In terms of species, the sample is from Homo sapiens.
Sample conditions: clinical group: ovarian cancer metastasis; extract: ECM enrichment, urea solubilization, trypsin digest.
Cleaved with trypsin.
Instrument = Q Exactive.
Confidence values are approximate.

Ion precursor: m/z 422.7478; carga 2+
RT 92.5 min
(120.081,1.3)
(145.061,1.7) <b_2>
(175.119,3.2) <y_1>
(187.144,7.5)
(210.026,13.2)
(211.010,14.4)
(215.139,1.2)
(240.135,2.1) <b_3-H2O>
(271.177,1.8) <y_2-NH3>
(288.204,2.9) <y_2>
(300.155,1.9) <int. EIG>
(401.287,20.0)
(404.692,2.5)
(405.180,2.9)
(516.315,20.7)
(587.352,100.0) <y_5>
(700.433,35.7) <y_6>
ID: GSLEIGLR
Conf.: 55%
Alternative assignments: SGLLGELR - 20%
Neutral mass: 843.481 Da